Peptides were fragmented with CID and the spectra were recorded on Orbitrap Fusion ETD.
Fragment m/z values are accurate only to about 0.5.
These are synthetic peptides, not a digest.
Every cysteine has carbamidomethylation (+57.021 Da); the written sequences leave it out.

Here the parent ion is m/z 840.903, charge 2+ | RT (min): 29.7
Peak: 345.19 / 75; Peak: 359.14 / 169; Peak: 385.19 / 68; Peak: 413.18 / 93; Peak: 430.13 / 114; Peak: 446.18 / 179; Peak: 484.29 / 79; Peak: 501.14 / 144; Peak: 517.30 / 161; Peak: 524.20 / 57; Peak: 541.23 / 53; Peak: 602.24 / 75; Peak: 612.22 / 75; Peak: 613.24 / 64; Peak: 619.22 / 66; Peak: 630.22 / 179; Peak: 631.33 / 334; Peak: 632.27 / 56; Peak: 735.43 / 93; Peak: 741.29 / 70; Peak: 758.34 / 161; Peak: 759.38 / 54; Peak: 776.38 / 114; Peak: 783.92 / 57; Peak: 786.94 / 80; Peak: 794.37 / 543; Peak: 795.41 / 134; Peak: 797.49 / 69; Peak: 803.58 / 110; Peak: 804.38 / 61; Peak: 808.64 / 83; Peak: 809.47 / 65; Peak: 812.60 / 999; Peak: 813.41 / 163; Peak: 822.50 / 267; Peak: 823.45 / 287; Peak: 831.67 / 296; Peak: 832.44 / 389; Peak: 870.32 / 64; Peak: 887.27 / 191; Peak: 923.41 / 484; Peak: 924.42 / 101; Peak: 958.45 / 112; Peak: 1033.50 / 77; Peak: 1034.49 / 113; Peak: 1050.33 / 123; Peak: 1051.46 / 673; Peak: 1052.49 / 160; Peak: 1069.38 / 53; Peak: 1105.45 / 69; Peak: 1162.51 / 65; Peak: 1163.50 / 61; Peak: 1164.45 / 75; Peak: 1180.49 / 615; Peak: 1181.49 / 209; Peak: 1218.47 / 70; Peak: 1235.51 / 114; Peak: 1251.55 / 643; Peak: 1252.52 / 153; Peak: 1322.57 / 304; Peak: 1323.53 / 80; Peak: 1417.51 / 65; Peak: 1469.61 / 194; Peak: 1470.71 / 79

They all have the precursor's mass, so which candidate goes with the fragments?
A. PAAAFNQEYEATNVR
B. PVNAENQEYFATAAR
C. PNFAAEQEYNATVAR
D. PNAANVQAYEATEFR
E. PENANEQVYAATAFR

C (PNFAAEQEYNATVAR). Matches (b and y ions) = 1 for A, 0 for B, 21 for C, 2 for D and 0 for E.

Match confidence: very high
Fragment annotation: 345.19 y3 +VAR; 446.18 y4 +T; 517.30 y5 +A; 631.33 y6 +N; 794.37 y7 +Y; 923.41 y8 +E; 1051.46 y9 +Q; 1180.49 y10 +E; 1251.55 y11 +A; 1322.57 y12 +A; 1469.61 y13 +F; 735.43 y13++; 359.14 b3 +PNF; 430.13 b4 +A; 501.14 b5 +A; 630.22 b6 +E; 758.34 b7 +Q; 887.27 b8 +E; 1050.33 b9 +Y; 1164.45 b10 +N; 1235.51 b11 +A; 776.38 y7-H2O; 1034.49 y9-NH3; 1162.51 y10-H2O; 413.18 b4-NH3; 484.29 b5-NH3; 612.22 b6-H2O; 741.29 b7-NH3; 870.32 b8-NH3; 1218.47 b11-NH3; 1417.51 b13-H2O; 602.24 a6; 831.67 parent-H2O++; 632.27 y6 iso1; 759.38 b7 iso1; 795.41 y7 iso1; 924.42 y8 iso1; 1052.49 y9 iso1; 1181.49 y10 iso1; 1252.52 y11 iso1; 1323.53 y12 iso1; 1470.71 y13 iso1